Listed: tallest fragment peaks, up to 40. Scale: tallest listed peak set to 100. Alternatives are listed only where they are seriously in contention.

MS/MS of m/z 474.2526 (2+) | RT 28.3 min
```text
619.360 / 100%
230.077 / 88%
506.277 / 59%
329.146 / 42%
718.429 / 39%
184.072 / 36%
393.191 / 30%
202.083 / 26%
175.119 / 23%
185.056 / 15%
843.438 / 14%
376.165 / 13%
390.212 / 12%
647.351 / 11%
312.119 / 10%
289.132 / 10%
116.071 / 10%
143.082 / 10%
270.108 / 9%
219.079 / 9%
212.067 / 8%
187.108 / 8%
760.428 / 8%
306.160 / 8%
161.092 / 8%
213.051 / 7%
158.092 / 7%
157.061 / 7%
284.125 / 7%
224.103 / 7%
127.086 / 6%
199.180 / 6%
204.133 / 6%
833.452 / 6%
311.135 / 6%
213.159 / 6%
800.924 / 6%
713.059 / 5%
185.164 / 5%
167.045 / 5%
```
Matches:
  NDVLISMR, almost certain
PTMs: none | Chemical formula: C39H70N12O13S | Theoretical neutral mass: 946.4906 Da | Precursor mass error: +0.0 ppm | Matched intensity: 72%
Explained peaks: 175.12: y1; 306.16: y2; 393.19: y3; 506.28: y4; 619.36: y5; 718.43: y6; 833.45: y7; 230.08: b2; 329.15: b3; 158.09: y1-NH3; 289.13: y2-NH3; 376.17: y3-NH3; 212.07: b2-H2O; 213.05: b2-NH3; 311.14: b3-H2O; 312.12: b3-NH3; 202.08: a2; 185.16: int. VL-CO; 213.16: int. VL; 219.08: int. SM

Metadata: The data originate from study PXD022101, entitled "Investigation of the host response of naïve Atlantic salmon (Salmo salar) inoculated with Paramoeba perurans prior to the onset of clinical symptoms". This one is from Salmo salar. Naive Atlantic salmon were challenged with the amoeba Paramoeba perurans, the cause of amoebic gill disease, and gill and serum were sampled from unchallenged controls and at 2, 3, 4, 7, 9, 11 and 14 days post-inoculation (four fish per timepoint). Label-free proteomics compared each timepoint with naive controls to characterise the early host immune response. This deposit holds serum runs only. The sample: material: blood serum. Peptides were produced with trypsin as the protease. The instrument in this experiment was Q Exactive; ions were fragmented by HCD.